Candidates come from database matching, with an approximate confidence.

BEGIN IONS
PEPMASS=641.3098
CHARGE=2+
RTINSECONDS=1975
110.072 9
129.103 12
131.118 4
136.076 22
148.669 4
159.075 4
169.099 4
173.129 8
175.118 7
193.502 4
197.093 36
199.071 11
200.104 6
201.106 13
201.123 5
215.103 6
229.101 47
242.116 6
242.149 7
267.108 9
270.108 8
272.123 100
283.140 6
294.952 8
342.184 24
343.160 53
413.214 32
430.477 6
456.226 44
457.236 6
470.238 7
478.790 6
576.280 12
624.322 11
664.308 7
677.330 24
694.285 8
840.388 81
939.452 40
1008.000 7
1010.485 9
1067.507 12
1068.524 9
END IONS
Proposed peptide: [+42.0106]-TAGAVYTYHEK (99%)
Modifications: acetylation on the N-terminus
Chemical formula: C58H84N14O19
Intensity explained: 63%
Cleavages seen: 7 of 10
Protein's organism: Homo sapiens
Stretches of unproven order: T1-A2, H9-K11
Peak assignments:
immonium H 110.072
y1-H2O 129.103
immonium Y 136.076
b2-H2O 197.093
int AGA 200.104
b2 215.103
int HE 267.108
b3 272.123
b4 343.160
y3 413.214
y7^2+ 470.238
y4 576.280
y5 677.330
y6 840.388
y7 939.452
y8 1010.485
y9 1067.507

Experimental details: The material is from Homo sapiens. The technique used to fragment the peptides was HCD.